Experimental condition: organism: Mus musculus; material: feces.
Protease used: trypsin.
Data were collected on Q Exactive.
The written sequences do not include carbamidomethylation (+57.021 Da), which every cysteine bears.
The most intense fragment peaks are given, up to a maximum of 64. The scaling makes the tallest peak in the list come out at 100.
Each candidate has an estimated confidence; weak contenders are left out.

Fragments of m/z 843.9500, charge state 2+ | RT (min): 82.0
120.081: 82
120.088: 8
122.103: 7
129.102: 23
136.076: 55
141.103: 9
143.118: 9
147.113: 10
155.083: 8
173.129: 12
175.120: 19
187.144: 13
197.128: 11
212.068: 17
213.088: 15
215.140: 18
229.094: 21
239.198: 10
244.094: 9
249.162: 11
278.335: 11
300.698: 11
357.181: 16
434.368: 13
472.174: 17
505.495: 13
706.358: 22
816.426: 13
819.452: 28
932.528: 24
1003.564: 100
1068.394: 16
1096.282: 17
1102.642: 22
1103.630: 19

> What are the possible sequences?
NNNELVAILGNFVNR
ID confidence: 0.99
Other possibilities: n/a

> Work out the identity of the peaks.
120.081 [imm(F)] | 175.120 [y1] | 212.068 [b2-NH3] | 229.094 [b2] | 244.094 [int(NE)] | 472.174 [b4] | 706.358 [y6] | 819.452 [y7] | 932.528 [y8] | 1003.564 [y9] | 1102.642 [y10]

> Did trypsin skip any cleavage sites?
No missed sites.

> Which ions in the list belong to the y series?
y1, y6, y7, y8, y9 and y10.

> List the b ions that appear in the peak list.
b2 and b4.

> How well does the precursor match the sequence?
The error is +0.3 ppm relative to the theoretical m/z of 843.9497.